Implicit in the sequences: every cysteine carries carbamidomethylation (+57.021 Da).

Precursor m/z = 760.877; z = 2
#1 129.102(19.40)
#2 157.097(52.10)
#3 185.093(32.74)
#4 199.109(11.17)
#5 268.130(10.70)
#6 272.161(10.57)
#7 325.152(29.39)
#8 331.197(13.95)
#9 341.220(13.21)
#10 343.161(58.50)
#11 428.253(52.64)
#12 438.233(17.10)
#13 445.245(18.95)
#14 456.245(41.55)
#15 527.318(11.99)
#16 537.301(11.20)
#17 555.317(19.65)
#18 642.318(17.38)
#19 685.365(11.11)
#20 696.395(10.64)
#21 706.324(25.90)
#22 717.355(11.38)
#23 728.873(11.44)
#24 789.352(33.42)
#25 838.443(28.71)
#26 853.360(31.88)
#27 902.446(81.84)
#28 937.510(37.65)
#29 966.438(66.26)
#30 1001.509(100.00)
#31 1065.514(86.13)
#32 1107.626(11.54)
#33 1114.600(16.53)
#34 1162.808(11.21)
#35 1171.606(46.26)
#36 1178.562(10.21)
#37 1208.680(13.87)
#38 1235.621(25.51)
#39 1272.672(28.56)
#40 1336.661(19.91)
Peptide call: SPTGIVLM[Oxidation]NM[Oxidation]GGPSK - 0.99
Share of listed intensity explained: 80%
Bonds covered: 10 of 14
Organism: Saccharomyces cerevisiae
Order not shown by the fragments: N9-M10, P13-K15
Ions assigned:
129.102: y1-H2O
157.097: a2
185.093: b2
199.109: internal PT
268.130: b3-H2O
272.161: internal TGI
325.152: b4-H2O
331.197: y3
343.161: b4
428.253: a5
438.233: b5-H2O
445.245: y5
456.245: b5
527.318: a6
537.301: b6-H2O
555.317: b6
642.318: y7-CH4SO
685.365: y14-CH4SO^2+
706.324: y7
717.355: y14^2+
853.360: y8
902.446: y9-CH4SO
966.438: y9
1001.509: y10-CH4SO
1065.514: y10
1114.600: y11-CH4SO
1235.621: y12
1272.672: y13-CH4SO
1336.661: y13

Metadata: Source organism: Saccharomyces cerevisiae. Conditions of this sample: material: mitochondria. Digestion was done with trypsin. MS instrument: Orbitrap Exploris 480.